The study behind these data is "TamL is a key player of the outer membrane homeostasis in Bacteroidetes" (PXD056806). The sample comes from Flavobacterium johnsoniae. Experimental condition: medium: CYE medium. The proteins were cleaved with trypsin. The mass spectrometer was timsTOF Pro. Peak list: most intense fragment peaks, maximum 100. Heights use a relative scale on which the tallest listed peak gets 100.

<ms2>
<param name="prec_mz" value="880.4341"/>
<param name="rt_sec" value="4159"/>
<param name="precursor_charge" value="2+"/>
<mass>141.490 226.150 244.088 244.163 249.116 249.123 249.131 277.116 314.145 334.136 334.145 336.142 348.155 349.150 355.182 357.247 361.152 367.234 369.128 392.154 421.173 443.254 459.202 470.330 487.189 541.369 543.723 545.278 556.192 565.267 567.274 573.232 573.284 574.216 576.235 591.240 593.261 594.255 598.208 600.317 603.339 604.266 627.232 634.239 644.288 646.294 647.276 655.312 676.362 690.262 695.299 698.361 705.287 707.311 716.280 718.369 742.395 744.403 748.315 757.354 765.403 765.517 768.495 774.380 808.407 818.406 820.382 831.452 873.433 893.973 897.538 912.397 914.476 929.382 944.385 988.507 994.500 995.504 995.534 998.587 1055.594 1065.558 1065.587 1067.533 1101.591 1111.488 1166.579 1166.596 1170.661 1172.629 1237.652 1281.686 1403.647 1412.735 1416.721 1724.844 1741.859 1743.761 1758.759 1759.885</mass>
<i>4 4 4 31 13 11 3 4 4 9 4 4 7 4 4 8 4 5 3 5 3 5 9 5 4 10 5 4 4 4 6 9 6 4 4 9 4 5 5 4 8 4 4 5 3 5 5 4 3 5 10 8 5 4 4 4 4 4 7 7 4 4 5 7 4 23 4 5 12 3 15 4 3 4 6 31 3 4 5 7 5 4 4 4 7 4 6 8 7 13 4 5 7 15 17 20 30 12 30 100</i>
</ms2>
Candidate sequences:
1. SGFSSGATAYIDTIDVR (very likely, 90%)
Formula: C76H118N20O28
Theoretical neutral mass: 1758.8424 Da
Mass error: +6.4 ppm
Intensity explained: 9%
Cleavages seen: 7 of 16
From protein: Iron complex outermembrane recepter protein (SAMN05444388_10524, A0A1M5NJI6)
Organism: Flavobacterium johnsoniae
Residues whose order the peaks leave open: S1-G2, F3-G6, A9-Y10, T13-R17
Fragment assignments: 361.152 is b(4)-H2O, 576.235 is b(7)-H2O, 594.255 is b(7), 603.339 is y(5), 695.299 is b(8), 718.369 is y(6), 748.315 is b(9)-H2O, 808.407 is y(15) 2+, 831.452 is y(7), 929.382 is b(10), 1065.558 is y(9), 1166.596 is y(10), 1237.652 is y(11)
Another precursor seems to contribute: EFANENGTELNAILPK/2 at m/z 880.45, with 244.163 is y(2), 277.116 is b(2), 348.155 is b(3), 357.247 is y(3), 470.330 is y(4), 541.369 is y(5), 591.240 is b(5), 705.287 is b(6), 768.495 is y(7), 897.538 is y(8), 998.587 is y(9), 1403.647 is b(13), 1412.735 is y(13)